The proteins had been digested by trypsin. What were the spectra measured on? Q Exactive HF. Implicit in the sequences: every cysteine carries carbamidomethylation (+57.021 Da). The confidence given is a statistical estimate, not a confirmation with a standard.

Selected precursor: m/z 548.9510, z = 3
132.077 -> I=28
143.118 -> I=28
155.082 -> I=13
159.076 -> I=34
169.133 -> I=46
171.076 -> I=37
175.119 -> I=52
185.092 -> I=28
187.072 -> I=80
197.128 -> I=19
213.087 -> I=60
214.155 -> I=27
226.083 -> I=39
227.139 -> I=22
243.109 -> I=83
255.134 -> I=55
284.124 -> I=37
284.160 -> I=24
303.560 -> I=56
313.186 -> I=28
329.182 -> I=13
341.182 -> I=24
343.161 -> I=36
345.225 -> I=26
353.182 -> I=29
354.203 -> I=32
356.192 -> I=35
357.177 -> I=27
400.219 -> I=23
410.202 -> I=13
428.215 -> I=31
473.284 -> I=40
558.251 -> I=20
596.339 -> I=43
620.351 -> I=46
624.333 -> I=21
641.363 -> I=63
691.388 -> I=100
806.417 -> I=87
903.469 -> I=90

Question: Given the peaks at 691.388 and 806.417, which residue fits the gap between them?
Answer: The distance between the peaks is 115.029, which fits the residue mass of aspartate (D), 115.027.

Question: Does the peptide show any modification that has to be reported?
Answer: No, there is none to report.

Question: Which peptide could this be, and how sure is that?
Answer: NQISDIAPDAFQGLR, very strong

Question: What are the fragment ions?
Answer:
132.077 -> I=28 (?)
143.118 -> I=28 (?)
155.082 -> I=13 (?)
159.076 -> I=34 (?)
169.133 -> I=46 (?)
171.076 -> I=37 (?)
175.119 -> I=52 (y1)
185.092 -> I=28 (?)
187.072 -> I=80 (?)
197.128 -> I=19 (?)
213.087 -> I=60 (?)
214.155 -> I=27 (?)
226.083 -> I=39 (b2-NH3)
227.139 -> I=22 (?)
243.109 -> I=83 (b2)
255.134 -> I=55 (?)
284.124 -> I=37 (APD internal)
284.160 -> I=24 (?)
303.560 -> I=56 (?)
313.186 -> I=28 (?)
329.182 -> I=13 (QIS internal)
341.182 -> I=24 (?)
343.161 -> I=36 (?)
345.225 -> I=26 (y3)
353.182 -> I=29 (?)
354.203 -> I=32 (?)
356.192 -> I=35 (b3)
357.177 -> I=27 (?)
400.219 -> I=23 (?)
410.202 -> I=13 (?)
428.215 -> I=31 (?)
473.284 -> I=40 (y4)
558.251 -> I=20 (b5)
596.339 -> I=43 (?)
620.351 -> I=46 (y5)
624.333 -> I=21 (?)
641.363 -> I=63 (?)
691.388 -> I=100 (y6)
806.417 -> I=87 (y7)
903.469 -> I=90 (y8)

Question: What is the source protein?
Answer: Slit homolog 3 protein (SLIT3, A0A9L0THH5), residues 341 to 355.

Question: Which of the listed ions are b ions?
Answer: b2, b3 and b5.